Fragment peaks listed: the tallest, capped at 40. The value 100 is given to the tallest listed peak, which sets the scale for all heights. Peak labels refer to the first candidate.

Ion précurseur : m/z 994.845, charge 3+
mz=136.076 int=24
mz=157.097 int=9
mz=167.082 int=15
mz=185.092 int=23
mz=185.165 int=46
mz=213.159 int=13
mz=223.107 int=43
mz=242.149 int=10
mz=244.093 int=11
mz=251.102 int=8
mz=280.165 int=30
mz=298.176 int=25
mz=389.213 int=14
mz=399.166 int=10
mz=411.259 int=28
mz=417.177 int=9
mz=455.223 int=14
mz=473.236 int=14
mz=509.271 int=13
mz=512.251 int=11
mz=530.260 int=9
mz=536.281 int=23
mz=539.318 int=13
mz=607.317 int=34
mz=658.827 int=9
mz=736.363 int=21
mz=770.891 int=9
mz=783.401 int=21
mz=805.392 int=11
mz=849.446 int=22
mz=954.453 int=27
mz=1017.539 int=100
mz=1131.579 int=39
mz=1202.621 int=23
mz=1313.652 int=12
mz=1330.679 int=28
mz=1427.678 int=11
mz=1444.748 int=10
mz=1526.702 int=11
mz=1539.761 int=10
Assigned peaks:
242.149 internal QI
244.093 internal DQ
389.213 y4
455.223 b4-H2O
473.236 b4
509.271 y10(2+)
536.281 y5
607.317 y6
736.363 y7
783.401 b7
849.446 y8
1017.539 y10
1131.579 y11
1202.621 y12
1313.652 y13-NH3
1330.679 y13
1539.761 b14
Call: KDQTPGK[+27.9949]GTLEDQIIQANPALEAFGNAK
Assignment confidence: weak, 40%
Measured neutral mass: 2981.513 Da

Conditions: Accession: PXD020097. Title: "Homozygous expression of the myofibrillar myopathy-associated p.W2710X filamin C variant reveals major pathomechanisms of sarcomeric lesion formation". Sample organism: Mus musculus. Experimental condition: material: soleus muscle fiber sarcoplasm, laser-microdissected; extract: tryptic digest. The sample was digested using trypsin. Instrument: Q Exactive.